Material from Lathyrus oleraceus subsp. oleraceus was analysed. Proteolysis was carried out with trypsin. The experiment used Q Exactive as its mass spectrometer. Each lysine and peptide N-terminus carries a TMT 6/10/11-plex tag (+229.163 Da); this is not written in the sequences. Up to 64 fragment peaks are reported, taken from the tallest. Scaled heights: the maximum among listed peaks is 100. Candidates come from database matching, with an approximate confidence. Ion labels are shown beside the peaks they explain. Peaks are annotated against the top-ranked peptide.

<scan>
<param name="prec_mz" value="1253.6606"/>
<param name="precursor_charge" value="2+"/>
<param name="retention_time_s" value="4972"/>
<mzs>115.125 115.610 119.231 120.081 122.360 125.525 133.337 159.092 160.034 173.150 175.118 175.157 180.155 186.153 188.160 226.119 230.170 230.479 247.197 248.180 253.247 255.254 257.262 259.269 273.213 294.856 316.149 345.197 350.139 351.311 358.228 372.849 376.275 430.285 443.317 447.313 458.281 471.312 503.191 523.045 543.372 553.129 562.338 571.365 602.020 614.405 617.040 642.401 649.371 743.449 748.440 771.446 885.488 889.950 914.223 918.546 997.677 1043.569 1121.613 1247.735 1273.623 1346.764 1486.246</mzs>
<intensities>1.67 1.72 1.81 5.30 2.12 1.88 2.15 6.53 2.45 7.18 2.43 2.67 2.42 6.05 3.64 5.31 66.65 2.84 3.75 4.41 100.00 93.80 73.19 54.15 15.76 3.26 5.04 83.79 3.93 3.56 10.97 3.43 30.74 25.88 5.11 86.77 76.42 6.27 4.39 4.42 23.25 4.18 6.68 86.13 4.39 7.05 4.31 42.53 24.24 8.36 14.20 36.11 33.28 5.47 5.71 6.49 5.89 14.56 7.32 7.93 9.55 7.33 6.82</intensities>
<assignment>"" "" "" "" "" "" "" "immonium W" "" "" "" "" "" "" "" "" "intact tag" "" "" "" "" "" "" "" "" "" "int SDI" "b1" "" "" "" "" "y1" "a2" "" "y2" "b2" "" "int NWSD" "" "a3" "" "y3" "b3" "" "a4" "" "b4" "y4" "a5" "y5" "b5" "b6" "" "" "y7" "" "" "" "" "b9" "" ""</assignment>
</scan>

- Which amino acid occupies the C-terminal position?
  The residue is lysine (K).

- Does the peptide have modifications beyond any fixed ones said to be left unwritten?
  Nope.

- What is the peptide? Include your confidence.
  DLLAENWSDISDAVVSDAK [0.99]

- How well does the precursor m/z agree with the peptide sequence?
  Taking 1253.6575 as the calculated m/z, the error equals +2.5 ppm.